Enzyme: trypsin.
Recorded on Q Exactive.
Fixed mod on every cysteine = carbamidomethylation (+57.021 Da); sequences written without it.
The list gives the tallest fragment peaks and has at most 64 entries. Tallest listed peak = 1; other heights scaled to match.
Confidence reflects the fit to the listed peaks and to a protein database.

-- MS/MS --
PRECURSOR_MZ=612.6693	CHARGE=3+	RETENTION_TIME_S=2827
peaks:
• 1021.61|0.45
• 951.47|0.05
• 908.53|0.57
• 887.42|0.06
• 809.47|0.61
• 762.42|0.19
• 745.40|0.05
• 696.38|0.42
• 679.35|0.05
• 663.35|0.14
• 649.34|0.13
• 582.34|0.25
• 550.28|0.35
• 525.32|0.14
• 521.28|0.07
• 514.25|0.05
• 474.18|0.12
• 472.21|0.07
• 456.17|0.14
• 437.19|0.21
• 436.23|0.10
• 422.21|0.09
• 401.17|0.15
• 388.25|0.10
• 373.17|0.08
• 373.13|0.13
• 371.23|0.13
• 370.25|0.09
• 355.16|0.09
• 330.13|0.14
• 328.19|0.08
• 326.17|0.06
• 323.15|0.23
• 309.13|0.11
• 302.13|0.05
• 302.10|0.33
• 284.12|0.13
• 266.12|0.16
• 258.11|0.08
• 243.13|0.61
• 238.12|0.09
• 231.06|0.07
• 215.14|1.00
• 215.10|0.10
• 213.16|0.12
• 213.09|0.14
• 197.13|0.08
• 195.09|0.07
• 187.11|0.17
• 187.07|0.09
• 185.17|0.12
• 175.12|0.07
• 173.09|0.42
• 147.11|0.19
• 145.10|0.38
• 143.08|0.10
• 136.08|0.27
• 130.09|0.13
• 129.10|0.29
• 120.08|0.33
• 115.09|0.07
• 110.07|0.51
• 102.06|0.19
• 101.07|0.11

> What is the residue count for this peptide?
Number of residues: 17.

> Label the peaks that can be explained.
y1 (147.11), y3 (388.25), y4 (525.32), y5 (582.34), y6 (696.38), y7 (809.47), y8 (908.53), y9 (1021.61), b2 (243.13), y1-H2O (129.10), y1-NH3 (130.09), y3-H2O (370.25), y3-NH3 (371.23), y6-NH3 (679.35), b3-H2O (326.17), a2 (215.14), internal-AA-CO (115.09), internal-AA (143.08), internal-TA-CO (145.10), internal-TA (173.09), internal-VL-CO (185.17), internal-AD (187.07), internal-DV-CO (187.11), internal-GH (195.09), internal-VL (213.16), internal-DV (215.10), internal-DD (231.06), internal-AAD (258.11), internal-ETA-H2O (284.12), internal-ADD (302.10), internal-ETA (302.13), internal-NGH (309.13), internal-GHQ (323.15), internal-DVL (328.19), internal-DDV (330.13), internal-AADD (373.13), internal-ETAA (373.17), internal-ADDV (401.17), internal-INGH (422.21), internal-GHQI (436.23), internal-NGHQ (437.19), Imm-Q (101.07), Imm-E (102.06), Imm-H (110.07)

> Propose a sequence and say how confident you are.
IETAADDVLVINGHQIK
Match confidence: 0.99
Runners-up: none in contention

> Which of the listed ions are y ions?
y1, y3, y4, y5, y6, y7, y8 and y9.

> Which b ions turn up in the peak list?
b2.

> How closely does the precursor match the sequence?
Since the calculated m/z is 612.6669, the error works out to +3.9 ppm.